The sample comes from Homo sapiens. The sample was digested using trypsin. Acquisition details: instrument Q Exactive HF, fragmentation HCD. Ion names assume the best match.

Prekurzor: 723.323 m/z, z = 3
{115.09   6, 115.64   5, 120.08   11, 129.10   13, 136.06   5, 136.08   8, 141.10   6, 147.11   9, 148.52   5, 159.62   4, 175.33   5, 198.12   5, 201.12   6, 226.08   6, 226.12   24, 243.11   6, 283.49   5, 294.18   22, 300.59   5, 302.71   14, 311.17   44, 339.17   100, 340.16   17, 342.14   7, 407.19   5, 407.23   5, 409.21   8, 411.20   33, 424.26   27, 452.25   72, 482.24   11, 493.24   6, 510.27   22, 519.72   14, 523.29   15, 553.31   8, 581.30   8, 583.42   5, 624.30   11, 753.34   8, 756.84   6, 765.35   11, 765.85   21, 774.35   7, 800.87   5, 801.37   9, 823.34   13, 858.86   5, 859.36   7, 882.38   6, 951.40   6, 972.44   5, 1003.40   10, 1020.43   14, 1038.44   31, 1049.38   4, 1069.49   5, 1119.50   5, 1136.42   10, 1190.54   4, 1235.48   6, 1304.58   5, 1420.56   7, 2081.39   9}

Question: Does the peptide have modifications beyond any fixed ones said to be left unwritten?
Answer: Yes (cyclisation to pyroglutamate on the N-terminus and phosphorylation on S12).

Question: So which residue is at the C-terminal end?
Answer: Lysine [K].

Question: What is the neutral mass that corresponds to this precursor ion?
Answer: That works out to 2166.947 Da: (m/z − 1.00728) × 3.

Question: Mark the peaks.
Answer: 147.11 = y1 +K, 294.18 = y2 +F, 409.21 = y3 +D, 624.30 = y5 +TN, 753.34 = y6 +E, 882.38 = y7 +E, 1049.38 = y8 +S(+79.97), 1136.42 = y9 +S, 1235.48 = y10 +V, 1420.56 = y12 +NA, 823.34 = y14(2+) +PQ, 858.86 = y15(2+) +A, 226.08 = b2 +(-17.03)-QN, 339.17 = b3 +L, 452.25 = b4 +L, 523.29 = b5 +A, 129.10 = y1-H2O, 951.40 = y8-H3PO4, 1038.44 = y9-H3PO4, 519.72 = y9-H3PO4(2+), 774.35 = y14-H3PO4(2+), 311.17 = a3, 424.26 = a4, 198.12 = internal-PQ-CO, 226.12 = internal-PQ, 243.11 = internal-QN, 340.16 = internal-PQN, 411.20 = internal-APQN, 510.27 = internal-PQNAV, 120.08 = immonium F, 859.36 = y15(2+) isotope

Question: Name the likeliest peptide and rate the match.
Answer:
1. (-17.03)-QNLLAPQNAVSS(+79.97)EETNDFK: secure, 98%